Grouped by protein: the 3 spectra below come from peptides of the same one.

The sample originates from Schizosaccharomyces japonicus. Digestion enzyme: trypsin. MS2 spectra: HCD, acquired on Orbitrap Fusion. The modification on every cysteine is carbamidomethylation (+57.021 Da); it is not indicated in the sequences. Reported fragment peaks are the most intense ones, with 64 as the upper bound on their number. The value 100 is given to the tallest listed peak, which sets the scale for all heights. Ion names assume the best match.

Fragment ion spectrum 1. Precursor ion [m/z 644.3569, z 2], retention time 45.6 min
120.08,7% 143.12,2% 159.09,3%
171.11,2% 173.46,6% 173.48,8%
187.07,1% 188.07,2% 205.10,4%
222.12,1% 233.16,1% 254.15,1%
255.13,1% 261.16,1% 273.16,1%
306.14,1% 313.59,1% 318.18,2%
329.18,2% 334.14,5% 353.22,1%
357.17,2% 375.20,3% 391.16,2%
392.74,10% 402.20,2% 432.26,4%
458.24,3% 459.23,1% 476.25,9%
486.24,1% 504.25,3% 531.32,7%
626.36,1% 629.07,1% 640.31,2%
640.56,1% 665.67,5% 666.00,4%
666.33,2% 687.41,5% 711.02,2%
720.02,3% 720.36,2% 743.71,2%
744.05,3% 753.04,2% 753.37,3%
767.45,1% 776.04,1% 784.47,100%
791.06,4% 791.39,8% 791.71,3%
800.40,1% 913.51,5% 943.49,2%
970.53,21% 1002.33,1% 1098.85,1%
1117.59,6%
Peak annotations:
mz,ion
120.08,F immonium
143.12,a2
171.11,b2
187.07,int GE
205.10,int FG
254.15,int PGV
318.18,b3
334.14,int FGE
353.22,int PGVV
375.20,b4
392.74,y8(2+)
432.26,y4
476.25,a5
486.24,b5-18
504.25,b5
531.32,y5
640.31,b7-18
687.41,y7
784.47,y8
913.51,y9
943.49,b10
970.53,y10
1117.59,y11
Candidates, best first:
#1 GLFGEPGVVSGIR - very high

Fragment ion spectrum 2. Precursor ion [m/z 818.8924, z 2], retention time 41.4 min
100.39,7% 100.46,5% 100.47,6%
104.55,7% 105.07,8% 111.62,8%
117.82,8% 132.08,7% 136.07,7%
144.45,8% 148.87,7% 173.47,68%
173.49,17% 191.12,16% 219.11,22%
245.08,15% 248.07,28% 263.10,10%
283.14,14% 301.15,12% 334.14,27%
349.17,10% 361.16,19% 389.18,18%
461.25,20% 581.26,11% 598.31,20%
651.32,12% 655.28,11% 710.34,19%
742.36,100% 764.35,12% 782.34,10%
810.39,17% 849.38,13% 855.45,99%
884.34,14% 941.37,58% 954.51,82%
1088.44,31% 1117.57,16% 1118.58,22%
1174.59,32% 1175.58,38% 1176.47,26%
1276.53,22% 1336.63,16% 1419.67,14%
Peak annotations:
mz,ion
136.07,Y immonium
191.12,a2
219.11,b2
245.08,int DE
263.10,int FD
334.14,b3
461.25,y4
598.31,y5
742.36,y7
782.34,b7
810.39,prec-17(2+)
855.45,y8
954.51,y9
1117.57,y10
1118.58,y10 13C
1174.59,y11
Candidates, best first:
#1 AFDEGYVLGSHAGWK - very high

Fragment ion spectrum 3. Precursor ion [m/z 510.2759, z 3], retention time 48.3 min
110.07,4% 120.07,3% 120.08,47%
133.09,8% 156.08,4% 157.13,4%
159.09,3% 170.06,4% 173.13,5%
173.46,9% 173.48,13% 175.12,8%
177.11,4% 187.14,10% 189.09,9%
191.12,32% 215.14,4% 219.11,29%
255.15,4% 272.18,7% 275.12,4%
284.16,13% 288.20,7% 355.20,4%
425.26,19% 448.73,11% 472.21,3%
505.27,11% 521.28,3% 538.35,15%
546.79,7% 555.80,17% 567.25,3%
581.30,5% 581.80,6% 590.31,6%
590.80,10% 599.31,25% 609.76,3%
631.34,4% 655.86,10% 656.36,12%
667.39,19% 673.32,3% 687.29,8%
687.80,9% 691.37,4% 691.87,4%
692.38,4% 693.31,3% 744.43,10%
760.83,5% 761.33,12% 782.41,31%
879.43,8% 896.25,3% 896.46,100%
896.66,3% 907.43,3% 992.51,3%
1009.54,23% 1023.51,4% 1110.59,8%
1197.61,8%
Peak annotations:
mz,ion
110.07,H immonium
120.08,F immonium
175.12,y1
187.14,int TI-28
189.09,int ST
191.12,a2
215.14,int TI
219.11,b2
288.20,y2
425.26,y3
448.73,y7(2+)
505.27,y8(2+)
538.35,y4
546.79,y9-18(2+)
555.80,y9(2+)
590.31,y10-18(2+)
590.80,y10-17(2+)
599.31,y10(2+)
655.86,y11(2+)
656.36,y11(2+) 13C
667.39,y5
691.37,y12(2+)
691.87,y12(2+) 13C
692.38,y12(2+) 13C2
782.41,y6
879.43,y7-17
896.46,y7
992.51,y8-17
1009.54,y8
1110.59,y9
1197.61,y10
Candidates, best first:
#1 FALSTINDELHIR - very high

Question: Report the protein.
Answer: 2'-phosphotransferase (tpt1, B6K5D9).

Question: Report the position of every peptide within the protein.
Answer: FALSTINDELHIR (66-78), GLFGEPGVVSGIR (134-146), AFDEGYVLGSHAGWK (280-294).

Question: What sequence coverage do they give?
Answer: 41 of 373 amino acid residues (11%).